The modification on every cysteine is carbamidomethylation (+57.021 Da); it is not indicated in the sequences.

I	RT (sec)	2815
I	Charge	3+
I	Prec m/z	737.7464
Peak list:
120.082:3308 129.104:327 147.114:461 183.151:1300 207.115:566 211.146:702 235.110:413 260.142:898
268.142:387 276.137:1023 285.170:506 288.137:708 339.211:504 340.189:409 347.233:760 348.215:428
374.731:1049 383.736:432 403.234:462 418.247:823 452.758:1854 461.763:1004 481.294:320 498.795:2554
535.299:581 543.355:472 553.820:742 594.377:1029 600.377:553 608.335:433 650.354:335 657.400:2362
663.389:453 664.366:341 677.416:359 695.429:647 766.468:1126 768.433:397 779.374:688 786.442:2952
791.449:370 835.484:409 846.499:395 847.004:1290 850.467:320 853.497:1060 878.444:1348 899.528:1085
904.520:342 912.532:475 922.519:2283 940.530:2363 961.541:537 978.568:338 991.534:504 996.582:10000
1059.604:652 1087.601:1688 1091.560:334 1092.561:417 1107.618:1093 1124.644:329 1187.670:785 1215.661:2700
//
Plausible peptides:
1) QRPVLTASSFQPIEGGPVSLK [high]
2) RQPVLTASSFQPIEGGPVSLK [very low]
The order of two neighbouring residues is in doubt.
Elemental formula: C99H163N27O30
Precursor mass error: +5.2 ppm
Bonds covered: 16 of 20
Source protein: Fc receptor-like protein 2 (FCRL2, Q96LA5)
Measured neutral mass: 2210.217 Da
Order not fixed by the main ion series: Q1-R2, P3-V4, P17-V18, S19-L20
Peak assignments, taking the likeliest candidate:
120.08 → Imm-F
129.10 → y1-H2O
147.11 → y1
183.15 → internal-PI-CO
207.12 → internal-SF-CO
211.15 → internal-PI
235.11 → internal-SF
268.14 → b2-NH3
276.14 → internal-FQ
285.17 → b2
339.21 → b6-H2O(2+)
340.19 → internal-PIE
347.23 → y3
348.22 → b6(2+)
374.73 → b7-H2O(2+)
383.74 → b7(2+)
418.25 → b8-H2O(2+)
461.76 → b9-H2O(2+)
481.29 → b4
498.80 → y10(2+)
535.30 → b10-H2O(2+)
543.36 → y5
553.82 → y11-H2O(2+)
594.38 → b5
600.38 → y6
608.34 → b11(2+)
657.40 → y7
677.42 → b6-H2O
695.43 → b6
766.47 → b7
768.43 → y8-H2O
786.44 → y8
835.48 → b8-H2O
853.50 → b8
899.53 → y9
912.53 → a9
922.52 → b9-H2O
940.53 → b9
978.57 → y10-H2O
996.58 → y10
1059.60 → a10
1087.60 → b10
1107.62 → y11-NH3
1124.64 → y11
1187.67 → a11
1215.66 → b11

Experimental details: The biological source of the sample is Homo sapiens. Fragmented using HCD.